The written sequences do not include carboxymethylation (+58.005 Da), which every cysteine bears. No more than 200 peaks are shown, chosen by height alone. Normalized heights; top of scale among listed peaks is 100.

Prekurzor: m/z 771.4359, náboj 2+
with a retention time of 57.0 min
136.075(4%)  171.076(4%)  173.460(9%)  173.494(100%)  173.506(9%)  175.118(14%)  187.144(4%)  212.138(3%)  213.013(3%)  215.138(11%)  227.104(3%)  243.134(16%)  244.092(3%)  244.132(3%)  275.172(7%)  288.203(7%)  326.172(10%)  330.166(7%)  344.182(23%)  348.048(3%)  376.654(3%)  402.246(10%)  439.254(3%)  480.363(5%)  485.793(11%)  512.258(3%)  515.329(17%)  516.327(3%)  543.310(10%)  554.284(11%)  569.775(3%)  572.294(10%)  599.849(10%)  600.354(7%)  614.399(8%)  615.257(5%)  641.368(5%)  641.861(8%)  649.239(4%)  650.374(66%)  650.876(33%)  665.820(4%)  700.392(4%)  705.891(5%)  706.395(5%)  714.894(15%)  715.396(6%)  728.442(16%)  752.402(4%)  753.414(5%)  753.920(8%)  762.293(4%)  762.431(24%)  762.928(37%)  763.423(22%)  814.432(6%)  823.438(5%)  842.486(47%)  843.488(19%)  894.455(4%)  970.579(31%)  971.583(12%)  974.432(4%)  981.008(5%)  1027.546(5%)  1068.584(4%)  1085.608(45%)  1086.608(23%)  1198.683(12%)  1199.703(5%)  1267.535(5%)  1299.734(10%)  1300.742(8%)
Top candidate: LETLDKNNVLNIR (almost certain)
Mods: none
Molecular formula: C66H116N20O22
Calculated monoisotopic mass: 1540.8573 Da
Explained intensity: 74%
Cleavages seen: 12 of 12
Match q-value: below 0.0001
Measured neutral mass: 1540.857 Da
Matched peaks:
650.37	y11^2
842.49	y7
1085.61	y9
762.93	prec-17^2
650.88	y11^2 isotope
970.58	y8
762.43	prec-18^2
344.18	b3
1086.61	y9 isotope
763.42	prec-17^2 isotope
843.49	y7 isotope
515.33	y4
728.44	y6
243.13	b2
714.89	y12^2
175.12	y1
971.58	y8 isotope
1198.68	y10
215.14	a2
485.79	y8^2
554.28	b5-18
1299.73	y11
402.25	y3
326.17	b3-18
599.85	y10^2
543.31	y9^2
572.29	b5
1300.74	y11 isotope
614.40	y5
641.86	y11-17^2
288.20	y2
600.35	y10^2 isotope
330.17	int TLD
814.43	b7
715.40	y12^2 isotope
1027.55	b9
641.37	y11-18^2
705.89	y12-18^2
706.40	y12-18^2 isotope
1068.58	y9-17
700.39	b6
439.25	b4-18

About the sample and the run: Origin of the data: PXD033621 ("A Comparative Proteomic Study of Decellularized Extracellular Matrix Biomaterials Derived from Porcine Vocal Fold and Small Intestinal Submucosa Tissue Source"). Sample organism: Sus scrofa. Proteins were proteolysed with trypsin. MS used: Orbitrap Fusion.